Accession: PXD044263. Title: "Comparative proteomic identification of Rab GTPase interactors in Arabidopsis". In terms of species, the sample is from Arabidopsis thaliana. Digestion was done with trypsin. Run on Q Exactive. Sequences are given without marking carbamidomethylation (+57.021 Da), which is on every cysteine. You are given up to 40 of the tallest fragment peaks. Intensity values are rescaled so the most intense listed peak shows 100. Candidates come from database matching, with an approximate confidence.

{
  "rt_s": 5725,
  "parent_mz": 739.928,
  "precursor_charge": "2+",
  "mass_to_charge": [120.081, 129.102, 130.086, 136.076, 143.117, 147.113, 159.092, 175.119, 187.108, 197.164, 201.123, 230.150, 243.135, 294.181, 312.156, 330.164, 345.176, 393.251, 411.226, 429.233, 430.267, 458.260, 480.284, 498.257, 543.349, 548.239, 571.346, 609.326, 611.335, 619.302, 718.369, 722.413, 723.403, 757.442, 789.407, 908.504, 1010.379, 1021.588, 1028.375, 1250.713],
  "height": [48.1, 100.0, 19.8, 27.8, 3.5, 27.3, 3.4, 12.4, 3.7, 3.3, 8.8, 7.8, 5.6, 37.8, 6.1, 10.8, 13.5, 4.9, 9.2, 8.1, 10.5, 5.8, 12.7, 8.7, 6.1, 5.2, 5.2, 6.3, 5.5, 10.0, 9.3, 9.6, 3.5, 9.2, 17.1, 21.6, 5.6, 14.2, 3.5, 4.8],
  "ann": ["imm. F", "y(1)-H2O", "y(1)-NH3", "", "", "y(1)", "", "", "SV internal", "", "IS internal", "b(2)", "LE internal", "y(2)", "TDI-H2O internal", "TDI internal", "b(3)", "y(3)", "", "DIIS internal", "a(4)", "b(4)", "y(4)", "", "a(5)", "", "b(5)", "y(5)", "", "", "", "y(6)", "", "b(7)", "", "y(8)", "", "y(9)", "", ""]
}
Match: KTDIISVLESVFK
Confidence in the match: 99%
Mods: none
Elemental formula: C68H115N15O21
Measured neutral mass: 1477.841 Da
Residues whose order the peaks leave open: K1-T2, S6-V7